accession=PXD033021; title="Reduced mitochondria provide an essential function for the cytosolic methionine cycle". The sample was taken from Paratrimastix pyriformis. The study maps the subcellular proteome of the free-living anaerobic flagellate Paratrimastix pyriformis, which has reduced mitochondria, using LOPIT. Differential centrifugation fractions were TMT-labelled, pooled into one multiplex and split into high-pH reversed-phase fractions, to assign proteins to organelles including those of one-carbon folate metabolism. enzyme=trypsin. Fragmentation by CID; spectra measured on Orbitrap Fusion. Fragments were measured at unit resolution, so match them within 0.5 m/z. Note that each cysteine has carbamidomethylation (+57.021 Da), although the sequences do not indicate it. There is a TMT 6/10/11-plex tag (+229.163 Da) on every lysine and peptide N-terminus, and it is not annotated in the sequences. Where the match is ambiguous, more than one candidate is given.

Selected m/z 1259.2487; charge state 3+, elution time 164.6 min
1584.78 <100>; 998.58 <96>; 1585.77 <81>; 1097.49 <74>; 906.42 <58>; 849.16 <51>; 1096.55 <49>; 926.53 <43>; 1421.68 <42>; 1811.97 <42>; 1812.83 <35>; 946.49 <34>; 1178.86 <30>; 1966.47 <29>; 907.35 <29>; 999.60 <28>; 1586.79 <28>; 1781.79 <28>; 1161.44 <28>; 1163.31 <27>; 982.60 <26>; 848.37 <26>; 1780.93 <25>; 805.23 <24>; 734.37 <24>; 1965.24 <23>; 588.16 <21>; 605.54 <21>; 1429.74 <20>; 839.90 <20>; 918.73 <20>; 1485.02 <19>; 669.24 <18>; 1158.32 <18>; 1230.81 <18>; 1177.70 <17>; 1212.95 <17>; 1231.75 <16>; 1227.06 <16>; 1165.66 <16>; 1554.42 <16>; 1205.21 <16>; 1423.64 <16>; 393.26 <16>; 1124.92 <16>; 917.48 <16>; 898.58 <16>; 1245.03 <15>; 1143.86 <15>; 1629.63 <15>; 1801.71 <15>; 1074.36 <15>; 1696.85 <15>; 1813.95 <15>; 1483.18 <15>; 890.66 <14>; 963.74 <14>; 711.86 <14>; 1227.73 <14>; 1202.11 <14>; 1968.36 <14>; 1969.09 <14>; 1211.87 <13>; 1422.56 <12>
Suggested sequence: EFVEAQGANMDYPVAIDPSGYMNTNYFQ(deam)AFR
Reliability: 75%
Close rivals: EFVEAQGANMDYPVAIDPSGYMNTN(deam)YFQAFR (prob. 10%)
Source protein: Thiol-disulfide oxidoreductase ResA (PAPYR_6216, A0ABQ8UIR7); Residues: 192-222; Taxon: Paratrimastix pyriformis
Fragment ions for the leading candidate: 393.26 y3; 605.54 b3; 669.24 y5; 734.37 b4; 849.16 y14^2; 906.42 y15^2; 917.48 b15-H2O^2; 926.53 b15^2; 946.49 y7; 998.58 y17^2; 1096.55 y19^2; 1161.44 y9 or b20^2; 1421.68 b11; 1422.56 b11+i; 1554.42 b26^2; 1584.78 b12; 1585.77 b12+i; 1696.85 y14; 1780.93 b14; 1781.79 b14+i; 1801.71 b30^2; 1811.97 y15; 1812.83 y15+i